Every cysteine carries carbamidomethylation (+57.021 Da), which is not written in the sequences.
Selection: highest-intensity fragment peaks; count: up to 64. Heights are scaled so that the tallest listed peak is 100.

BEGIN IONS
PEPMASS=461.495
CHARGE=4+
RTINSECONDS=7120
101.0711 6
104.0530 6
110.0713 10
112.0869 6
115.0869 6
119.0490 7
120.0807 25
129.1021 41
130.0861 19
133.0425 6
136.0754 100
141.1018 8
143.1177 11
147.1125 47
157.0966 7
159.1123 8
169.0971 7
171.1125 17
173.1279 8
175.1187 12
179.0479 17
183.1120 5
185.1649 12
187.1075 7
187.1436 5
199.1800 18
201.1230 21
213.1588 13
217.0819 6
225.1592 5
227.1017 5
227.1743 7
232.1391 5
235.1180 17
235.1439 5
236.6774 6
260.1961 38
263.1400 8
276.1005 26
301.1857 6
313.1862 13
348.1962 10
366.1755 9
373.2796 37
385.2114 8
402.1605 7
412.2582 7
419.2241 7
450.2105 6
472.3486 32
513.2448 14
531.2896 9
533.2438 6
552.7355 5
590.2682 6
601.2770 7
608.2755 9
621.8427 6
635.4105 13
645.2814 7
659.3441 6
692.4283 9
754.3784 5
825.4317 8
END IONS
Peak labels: {"imm. Y": 136.0754, "y1": 147.1125, "y1-H2O": 129.1021, "y2": 260.1961, "y3": 373.2796, "y4": 472.3486, "y1-NH3": 130.0861, "internal II-CO": 199.1800, "internal PH": 235.1180, "b2": 171.1125, "internal VI": 213.1588, "y5": 635.4105, "internal VI-CO": 185.1649, "a2": 143.1177, "imm. H": 110.0713, "y6": 692.4283, "internal PHTNTG": 608.2755, "internal YV": 263.1400, "b4": 385.2114, "internal GV": 157.0966, "internal II": 227.1743, "b6": 601.2770, "internal DT": 217.0819, "internal PHTN": 450.2105, "y4 2+": 236.6774, "y11 2+": 621.8427, "y3 2+": 187.1436, "internal YV-CO": 235.1439}
Proposed sequence: LGVDTDPHTNTGYVIIK (prob. 0.99)
Chemical formula: C82H131N21O27 | Calculated mass: 1841.9523 Da | Cleavages seen: 9 of 16 | Source protein: Cadherin-17 (CDH17, Q12864) | Residues: 500-516 | Protein's organism: Homo sapiens | Measured neutral mass: 1841.951 Da | Stretches of unproven order: L1-G2, V3-D4, T5-D6, P7-T11

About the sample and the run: Sample species: Homo sapiens. The sample: material: colorectal tissue, microdissected cells (FFPE); clinical group: normal mucosa. Digestion was done with trypsin. Fragmentation type: HCD.